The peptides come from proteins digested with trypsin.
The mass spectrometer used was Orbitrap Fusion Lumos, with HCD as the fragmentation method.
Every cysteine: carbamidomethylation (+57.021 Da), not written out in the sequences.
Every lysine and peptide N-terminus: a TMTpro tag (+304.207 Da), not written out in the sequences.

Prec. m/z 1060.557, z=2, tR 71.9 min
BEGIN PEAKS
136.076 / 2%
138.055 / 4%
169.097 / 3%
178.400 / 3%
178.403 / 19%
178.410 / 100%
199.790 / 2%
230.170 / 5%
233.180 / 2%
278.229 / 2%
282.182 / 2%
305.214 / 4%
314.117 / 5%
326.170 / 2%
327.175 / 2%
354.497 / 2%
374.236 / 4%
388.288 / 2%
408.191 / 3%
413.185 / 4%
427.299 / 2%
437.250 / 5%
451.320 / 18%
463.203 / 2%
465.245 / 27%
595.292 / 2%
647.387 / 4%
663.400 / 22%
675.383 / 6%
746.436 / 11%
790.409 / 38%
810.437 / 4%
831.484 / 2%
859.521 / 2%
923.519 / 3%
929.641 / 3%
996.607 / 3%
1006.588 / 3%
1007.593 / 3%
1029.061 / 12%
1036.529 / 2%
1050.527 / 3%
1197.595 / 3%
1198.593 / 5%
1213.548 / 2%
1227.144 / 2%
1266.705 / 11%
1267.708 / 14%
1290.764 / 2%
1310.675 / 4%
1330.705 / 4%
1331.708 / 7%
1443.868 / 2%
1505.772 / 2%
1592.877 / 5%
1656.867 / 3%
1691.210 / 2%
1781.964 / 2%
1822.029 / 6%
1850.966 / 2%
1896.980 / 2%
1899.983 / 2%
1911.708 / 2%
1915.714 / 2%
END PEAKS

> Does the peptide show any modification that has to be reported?
Modified: yes (oxidation on M9).

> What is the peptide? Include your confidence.
* CPLDPYFIM(+15.99)PDK: high

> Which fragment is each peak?
- imm. Y, 136.076
- whole tag, 305.214
- internal-PLD, 326.170
- internal-PYF, 408.191
- a1, 437.250
- y1, 451.320
- b1, 465.245
- a3, 647.387
- y3, 663.400
- b3, 675.383
- y4-CH4SO, 746.436
- b4, 790.409
- y4, 810.437
- y5-CH4SO, 859.521
- y5, 923.519
- y6-CH4SO, 1006.588
- y6-CH4SO M+1, 1007.593
- b6, 1050.527
- b7, 1197.595
- b7 M+1, 1198.593
- y8-CH4SO, 1266.705
- y8-CH4SO M+1, 1267.708
- b8, 1310.675
- y8, 1330.705
- y8 M+1, 1331.708

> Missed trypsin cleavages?
No, none.

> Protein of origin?
DNA replication licensing factor MCM5 (MCM5, P33992), residues 207 to 218.

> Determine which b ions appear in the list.
b1, b3, b4, b6, b7 and b8.

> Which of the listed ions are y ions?
y1, y3, y4, y5 and y8.